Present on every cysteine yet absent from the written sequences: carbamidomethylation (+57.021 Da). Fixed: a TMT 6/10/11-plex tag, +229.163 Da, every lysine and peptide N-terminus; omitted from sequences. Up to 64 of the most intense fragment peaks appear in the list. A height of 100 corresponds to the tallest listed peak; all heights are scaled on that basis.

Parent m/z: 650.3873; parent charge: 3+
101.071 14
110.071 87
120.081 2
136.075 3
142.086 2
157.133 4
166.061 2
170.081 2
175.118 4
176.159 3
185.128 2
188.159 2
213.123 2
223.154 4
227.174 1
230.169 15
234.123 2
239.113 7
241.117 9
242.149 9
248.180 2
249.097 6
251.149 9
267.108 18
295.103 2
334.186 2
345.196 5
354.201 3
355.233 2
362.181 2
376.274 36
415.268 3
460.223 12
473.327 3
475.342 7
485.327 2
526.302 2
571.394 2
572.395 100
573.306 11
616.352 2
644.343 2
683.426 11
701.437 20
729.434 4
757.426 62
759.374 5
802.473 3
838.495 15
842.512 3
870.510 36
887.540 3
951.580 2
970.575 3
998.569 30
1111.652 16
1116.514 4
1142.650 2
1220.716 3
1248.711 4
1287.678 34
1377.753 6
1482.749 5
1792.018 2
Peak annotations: 376.274 [y(1) +K]; 475.342 [y(2) +V]; 572.395 [y(3) +P]; 701.437 [y(4) +E]; 838.495 [y(5) +H]; 951.580 [y(6) +L]; 345.196 [b(1) +N(deam)]; 460.223 [b(2) +D]; 573.306 [b(3) +I]; 644.343 [b(4) +A]; 757.426 [b(5) +L]; 870.510 [b(6) +L]; 998.569 [b(7) +Q]; 1111.652 [b(8) +L]; 1248.711 [b(9) +H]; 1377.753 [b(10) +E]; 683.426 [y(4)-H2O]; 616.352 [b(9)-NH3 2+]; 729.434 [a(5)]; 842.512 [a(6)]; 970.575 [a(7)]; 1220.716 [a(9)]; 157.133 [internal-IA-CO]; 185.128 [internal-IA]; 223.154 [internal-LH-CO]; 227.174 [internal-LL]; 239.113 [internal-HE-CO]; 242.149 [internal-LQ]; 249.097 [internal-HE-H2O]; 251.149 [internal-LH]; 267.108 [internal-HE]; 355.233 [internal-LLQ]; 101.071 [imm(Q)]; 110.071 [imm(H)]; 230.169 [cleaved tag]
Shortlist:
  N(deam)DIALLQLHEPVK (firm, 99%)
PTMs: deamidation on N1
Chemical formula: C83[13C]8H151N19[15N]2O25
Mass error: +0.1 ppm
Share of listed intensity explained: 83%
Bond coverage: 12 of 12
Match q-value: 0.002
From protein: Peptidase S1 domain-containing protein (NEMVEDRAFT_v1g105779, A7S5Y0)
Protein's organism: Nematostella vectensis

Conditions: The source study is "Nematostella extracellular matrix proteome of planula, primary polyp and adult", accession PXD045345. Source organism: Nematostella vectensis. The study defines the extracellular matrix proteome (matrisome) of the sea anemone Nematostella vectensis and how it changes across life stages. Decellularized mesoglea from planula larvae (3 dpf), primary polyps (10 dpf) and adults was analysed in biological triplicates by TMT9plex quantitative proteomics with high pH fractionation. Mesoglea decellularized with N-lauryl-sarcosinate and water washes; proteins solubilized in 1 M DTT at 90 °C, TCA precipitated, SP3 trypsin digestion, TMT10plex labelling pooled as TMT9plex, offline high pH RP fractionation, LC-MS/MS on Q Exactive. The sample: material: decellularized mesoglea (extracellular matrix). Cleavage enzyme: trypsin. Instrument = Q Exactive.